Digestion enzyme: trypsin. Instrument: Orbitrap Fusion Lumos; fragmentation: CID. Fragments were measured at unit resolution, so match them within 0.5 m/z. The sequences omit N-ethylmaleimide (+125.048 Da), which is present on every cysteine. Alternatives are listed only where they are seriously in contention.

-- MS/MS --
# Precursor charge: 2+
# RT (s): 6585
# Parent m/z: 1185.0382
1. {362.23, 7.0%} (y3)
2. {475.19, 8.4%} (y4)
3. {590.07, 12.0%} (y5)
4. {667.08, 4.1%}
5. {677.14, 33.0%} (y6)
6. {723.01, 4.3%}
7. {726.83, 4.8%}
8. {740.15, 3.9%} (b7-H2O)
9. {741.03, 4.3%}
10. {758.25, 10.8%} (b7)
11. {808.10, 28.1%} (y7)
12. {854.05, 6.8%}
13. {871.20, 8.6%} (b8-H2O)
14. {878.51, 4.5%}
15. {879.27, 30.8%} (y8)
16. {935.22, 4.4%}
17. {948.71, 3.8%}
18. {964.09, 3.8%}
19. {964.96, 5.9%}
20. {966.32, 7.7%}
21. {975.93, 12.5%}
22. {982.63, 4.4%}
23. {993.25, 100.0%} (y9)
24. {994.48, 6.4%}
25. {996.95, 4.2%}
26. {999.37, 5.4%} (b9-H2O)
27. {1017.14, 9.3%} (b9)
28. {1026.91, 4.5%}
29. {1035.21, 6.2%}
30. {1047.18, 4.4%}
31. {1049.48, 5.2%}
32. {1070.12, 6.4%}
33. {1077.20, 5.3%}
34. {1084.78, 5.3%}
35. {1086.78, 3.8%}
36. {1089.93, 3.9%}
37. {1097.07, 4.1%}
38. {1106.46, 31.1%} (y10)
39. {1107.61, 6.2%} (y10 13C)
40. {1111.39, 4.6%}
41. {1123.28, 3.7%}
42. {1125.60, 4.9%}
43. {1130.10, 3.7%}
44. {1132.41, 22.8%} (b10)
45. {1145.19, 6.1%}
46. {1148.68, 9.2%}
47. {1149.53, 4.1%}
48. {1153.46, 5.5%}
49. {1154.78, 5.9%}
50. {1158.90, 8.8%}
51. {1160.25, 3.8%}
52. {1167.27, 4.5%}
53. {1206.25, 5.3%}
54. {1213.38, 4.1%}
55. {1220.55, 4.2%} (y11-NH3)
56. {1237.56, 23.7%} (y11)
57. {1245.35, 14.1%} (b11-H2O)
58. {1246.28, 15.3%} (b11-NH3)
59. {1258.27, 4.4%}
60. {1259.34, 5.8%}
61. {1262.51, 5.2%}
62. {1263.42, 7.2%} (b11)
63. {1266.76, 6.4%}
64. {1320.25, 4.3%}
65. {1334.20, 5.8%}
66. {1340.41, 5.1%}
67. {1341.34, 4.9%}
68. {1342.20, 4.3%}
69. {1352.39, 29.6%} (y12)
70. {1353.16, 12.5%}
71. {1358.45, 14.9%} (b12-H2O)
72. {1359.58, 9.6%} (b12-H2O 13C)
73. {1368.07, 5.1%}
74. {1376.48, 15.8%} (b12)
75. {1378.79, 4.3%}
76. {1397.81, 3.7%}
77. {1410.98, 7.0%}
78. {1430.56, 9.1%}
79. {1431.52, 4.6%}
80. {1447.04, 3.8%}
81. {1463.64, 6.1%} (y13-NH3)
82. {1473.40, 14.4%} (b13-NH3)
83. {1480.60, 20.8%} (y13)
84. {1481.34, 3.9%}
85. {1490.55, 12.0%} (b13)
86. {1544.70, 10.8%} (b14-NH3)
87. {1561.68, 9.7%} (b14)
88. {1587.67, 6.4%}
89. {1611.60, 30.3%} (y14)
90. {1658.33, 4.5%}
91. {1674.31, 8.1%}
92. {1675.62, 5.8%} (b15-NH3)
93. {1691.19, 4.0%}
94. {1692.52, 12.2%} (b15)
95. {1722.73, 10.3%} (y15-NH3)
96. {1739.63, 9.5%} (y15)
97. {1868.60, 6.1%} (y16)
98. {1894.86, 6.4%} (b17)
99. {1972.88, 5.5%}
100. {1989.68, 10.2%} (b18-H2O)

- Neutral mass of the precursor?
  2368.062 Da [(m/z − 1.00728) × 2].

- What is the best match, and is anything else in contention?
  LSVSNEQMQDMINAMSDISQK
Est. probability: 0.99
Runners-up: none in contention

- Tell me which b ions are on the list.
  b7, b9, b10, b11, b12, b13, b14, b15 and b17.

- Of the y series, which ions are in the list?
  y3, y4, y5, y6, y7, y8, y9, y10, y11, y12, y13, y14, y15 and y16.

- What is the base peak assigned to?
  The peak at m/z 993.25 is assigned to y9, which represents the last 9 residues (NAMSDISQK), charge 1+.